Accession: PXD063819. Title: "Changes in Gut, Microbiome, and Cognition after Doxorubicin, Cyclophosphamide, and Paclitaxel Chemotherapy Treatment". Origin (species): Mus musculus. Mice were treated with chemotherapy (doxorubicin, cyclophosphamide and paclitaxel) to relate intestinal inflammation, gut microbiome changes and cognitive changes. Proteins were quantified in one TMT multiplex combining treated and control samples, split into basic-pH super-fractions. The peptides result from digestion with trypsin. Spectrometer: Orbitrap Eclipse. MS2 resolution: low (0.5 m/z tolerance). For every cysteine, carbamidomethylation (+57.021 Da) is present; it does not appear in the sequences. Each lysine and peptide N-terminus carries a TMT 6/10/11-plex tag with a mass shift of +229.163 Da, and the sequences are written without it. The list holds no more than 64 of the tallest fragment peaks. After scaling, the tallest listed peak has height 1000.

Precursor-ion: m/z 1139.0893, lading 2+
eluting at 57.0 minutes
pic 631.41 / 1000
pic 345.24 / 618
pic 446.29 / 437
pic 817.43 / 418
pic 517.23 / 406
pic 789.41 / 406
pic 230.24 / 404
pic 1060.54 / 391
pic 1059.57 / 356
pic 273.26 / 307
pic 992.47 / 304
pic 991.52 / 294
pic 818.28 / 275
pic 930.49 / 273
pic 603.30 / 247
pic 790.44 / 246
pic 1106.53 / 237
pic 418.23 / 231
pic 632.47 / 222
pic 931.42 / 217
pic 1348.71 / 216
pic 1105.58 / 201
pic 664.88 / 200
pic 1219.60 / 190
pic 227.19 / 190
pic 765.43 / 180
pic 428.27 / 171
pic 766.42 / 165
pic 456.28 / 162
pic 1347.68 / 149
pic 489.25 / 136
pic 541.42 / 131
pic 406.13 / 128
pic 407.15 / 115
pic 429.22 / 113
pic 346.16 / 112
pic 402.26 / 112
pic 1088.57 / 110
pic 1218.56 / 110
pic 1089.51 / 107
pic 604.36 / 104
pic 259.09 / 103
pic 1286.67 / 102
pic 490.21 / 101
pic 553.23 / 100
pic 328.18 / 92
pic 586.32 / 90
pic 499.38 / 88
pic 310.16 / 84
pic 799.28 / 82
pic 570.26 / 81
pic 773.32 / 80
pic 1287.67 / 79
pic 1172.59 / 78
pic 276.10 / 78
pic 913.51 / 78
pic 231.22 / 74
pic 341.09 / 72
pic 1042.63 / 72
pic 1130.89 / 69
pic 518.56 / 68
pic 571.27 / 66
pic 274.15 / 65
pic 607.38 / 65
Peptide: DTANWLEINPETGAIFTR - 99%
Formula: C99[13C]4H158N25[15N]O32
Precursor error: +0.0 ppm
Cleavages seen: 12 of 17
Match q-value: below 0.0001
Source protein: Cadherin-1 (Cdh1, P09803)
Precursor neutral mass: 2276.164 Da
Residues whose order the peaks leave open: P10-E11, T12-G13, A14-F16, T17-R18
Assigned peaks: 276.10: y(2), 345.24: b(1), 418.23: a(2), 428.27: b(2)-18, 446.29: b(2), 489.25: a(3), 499.38: b(3)-18, 517.23: b(3), 553.23: y(10)(2+), 603.30: a(4), 607.38: y(5), 631.41: b(4), 632.47: b(4) 13C, 765.43: y(7), 789.41: a(5), 817.43: b(5), 818.28: b(5) 13C, 913.51: b(6)-17, 930.49: b(6), 991.52: y(9), 1042.63: b(7)-17, 1059.57: b(7), 1088.57: y(10)-17, 1105.58: y(10), 1130.89: precursor-17(2+), 1172.59: b(8), 1218.56: y(11), 1286.67: b(9), 1287.67: b(9) 13C, 1347.68: y(12)